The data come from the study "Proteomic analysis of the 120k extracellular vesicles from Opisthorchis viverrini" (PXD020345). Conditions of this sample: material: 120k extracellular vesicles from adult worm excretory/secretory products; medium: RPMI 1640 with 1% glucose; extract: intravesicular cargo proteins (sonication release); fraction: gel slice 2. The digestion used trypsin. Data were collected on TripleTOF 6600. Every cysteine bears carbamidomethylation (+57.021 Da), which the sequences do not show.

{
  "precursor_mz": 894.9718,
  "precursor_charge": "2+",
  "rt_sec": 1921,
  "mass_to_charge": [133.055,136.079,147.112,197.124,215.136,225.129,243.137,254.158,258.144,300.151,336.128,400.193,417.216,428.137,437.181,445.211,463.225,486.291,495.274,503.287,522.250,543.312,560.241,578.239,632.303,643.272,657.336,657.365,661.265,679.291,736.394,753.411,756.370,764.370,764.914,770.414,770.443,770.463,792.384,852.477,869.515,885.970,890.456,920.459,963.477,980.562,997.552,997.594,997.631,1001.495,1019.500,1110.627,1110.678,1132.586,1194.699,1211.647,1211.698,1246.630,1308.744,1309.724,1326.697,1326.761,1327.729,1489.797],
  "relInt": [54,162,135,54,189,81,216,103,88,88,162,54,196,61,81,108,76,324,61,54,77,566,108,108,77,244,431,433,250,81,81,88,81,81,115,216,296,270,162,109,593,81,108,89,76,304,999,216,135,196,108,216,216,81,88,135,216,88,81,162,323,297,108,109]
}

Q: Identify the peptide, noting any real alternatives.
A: ELGYDTLQVLNGPLEK
Estimated probability: 99%

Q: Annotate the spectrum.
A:
y1: 147.11
a2: 215.14
b2-H2O: 225.13
b2: 243.14
y2-H2O: 258.14
b3: 300.15
b4-H2O: 445.21
b4: 463.23
y4: 486.29
y5: 543.31
b5-H2O: 560.24
b5: 578.24
y6: 657.37
b6-H2O: 661.27
b6: 679.29
y13-H2O++: 736.39
y7-NH3: 753.41
y14-H2O++: 764.91
y7: 770.44
b7: 792.38
y8-NH3: 852.48
y8: 869.52
prec-H2O++: 885.97
b8: 920.46
y9-NH3: 980.56
y9: 997.55
b9-H2O: 1001.50
b9: 1019.50
y10: 1110.63
b10: 1132.59
y11-NH3: 1194.70
y11: 1211.70
b11: 1246.63
y12-H2O: 1308.74
y12-NH3: 1309.72
y12: 1326.70
y13: 1489.80

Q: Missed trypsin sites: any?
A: No.

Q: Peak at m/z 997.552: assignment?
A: The m/z 997.552 peak is y9, meaning the last 9 residues (QVLNGPLEK), charge 1+.

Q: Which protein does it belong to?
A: C2 domain-containing protein (T265_03596, A0A074ZR69), residues 1500 to 1515; the same sequence is also encoded elsewhere (other genes: 1).